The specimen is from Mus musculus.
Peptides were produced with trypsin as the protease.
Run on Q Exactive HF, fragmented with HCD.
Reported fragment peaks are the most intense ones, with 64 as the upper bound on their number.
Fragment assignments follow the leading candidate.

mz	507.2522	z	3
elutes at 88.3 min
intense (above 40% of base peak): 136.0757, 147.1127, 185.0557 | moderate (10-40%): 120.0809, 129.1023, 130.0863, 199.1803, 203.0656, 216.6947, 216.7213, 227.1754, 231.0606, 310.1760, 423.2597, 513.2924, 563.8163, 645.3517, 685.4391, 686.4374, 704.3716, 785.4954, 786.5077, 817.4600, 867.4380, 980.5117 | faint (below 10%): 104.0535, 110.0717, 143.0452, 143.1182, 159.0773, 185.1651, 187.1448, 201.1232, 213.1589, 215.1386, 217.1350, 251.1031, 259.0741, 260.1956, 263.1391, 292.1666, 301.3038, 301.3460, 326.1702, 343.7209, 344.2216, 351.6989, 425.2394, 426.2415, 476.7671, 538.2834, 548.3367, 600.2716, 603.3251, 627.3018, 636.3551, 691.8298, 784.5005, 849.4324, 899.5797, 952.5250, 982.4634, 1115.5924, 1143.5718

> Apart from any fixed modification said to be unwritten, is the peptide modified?
The answer is no.

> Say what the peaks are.
y1 (147.1127) | y2 (310.1760) | y3 (423.2597) | y4 (538.2834) | y8²⁺ (513.2924) | y9²⁺ (563.8163) | y10²⁺ (645.3517) | b2 (231.0606) | b8 (982.4634) | y1-H2O (129.1023) | y1-NH3 (130.0863) | y2-H2O (292.1666) | a2 (203.0656) | F immonium (120.0809) | Y immonium (136.0757)

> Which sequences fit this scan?
1. DDYTARLFDIYK, 99%